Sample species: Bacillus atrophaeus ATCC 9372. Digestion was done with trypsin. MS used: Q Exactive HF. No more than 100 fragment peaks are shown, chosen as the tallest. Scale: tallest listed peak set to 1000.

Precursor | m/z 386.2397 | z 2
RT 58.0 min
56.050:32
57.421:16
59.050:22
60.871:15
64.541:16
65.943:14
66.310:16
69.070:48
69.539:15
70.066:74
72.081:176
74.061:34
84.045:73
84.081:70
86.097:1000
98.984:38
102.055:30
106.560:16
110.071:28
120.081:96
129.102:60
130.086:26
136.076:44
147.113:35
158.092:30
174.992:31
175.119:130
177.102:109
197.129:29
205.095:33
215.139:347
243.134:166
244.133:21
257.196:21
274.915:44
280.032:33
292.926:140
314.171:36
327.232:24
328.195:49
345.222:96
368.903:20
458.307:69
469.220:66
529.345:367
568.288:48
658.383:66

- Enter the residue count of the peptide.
  The peptide has 7 residues.

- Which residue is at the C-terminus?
  Arginine (R).

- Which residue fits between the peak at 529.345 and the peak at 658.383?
  A residue mass of 129.043, that of glutamate (E), matches the observed gap of 129.038.

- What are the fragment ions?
  84.045 immonium E-H2O, 86.097 immonium L/I, 102.055 immonium E, 158.092 y1-NH3, 175.119 y1, 215.139 a2, 243.134 b2, 314.171 b3, 328.195 y3-NH3, 345.222 y3, 458.307 y4, 529.345 y5, 658.383 y6

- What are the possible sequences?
  IEALGIR
How sure: 99%